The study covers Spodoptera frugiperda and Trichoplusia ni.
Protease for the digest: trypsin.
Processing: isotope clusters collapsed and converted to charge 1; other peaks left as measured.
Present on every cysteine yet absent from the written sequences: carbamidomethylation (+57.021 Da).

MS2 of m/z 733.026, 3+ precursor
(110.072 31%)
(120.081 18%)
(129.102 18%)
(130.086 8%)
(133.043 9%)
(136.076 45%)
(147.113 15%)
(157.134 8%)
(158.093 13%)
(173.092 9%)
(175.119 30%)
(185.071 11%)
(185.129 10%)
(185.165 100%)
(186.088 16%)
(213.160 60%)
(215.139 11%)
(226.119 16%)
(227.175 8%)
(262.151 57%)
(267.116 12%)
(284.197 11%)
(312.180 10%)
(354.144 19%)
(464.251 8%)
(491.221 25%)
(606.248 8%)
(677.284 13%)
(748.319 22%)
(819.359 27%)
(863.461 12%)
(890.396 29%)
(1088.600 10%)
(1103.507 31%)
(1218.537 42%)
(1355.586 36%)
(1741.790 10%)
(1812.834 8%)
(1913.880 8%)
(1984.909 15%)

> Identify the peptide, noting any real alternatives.
VLATALCLHN(deam)NVAAAADNDSR
Match probability: 0.95

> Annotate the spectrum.
immonium H = 110.07; immonium C(cam) = 133.04; int. LA-CO = 157.13; y1-NH3 = 158.09; int. AT = 173.09; y1 = 175.12; int. LA = 185.13; a2 = 185.17; b2 = 213.16; y2 = 262.15; b3 = 284.20; y4 = 491.22; y5 = 606.25; y6 = 677.28; y7 = 748.32; y8 = 819.36; y9 = 890.40; y11 = 1103.51; y12 = 1218.54; y13 = 1355.59; y16 = 1741.79; y17 = 1812.83; y18 = 1913.88; y19 = 1984.91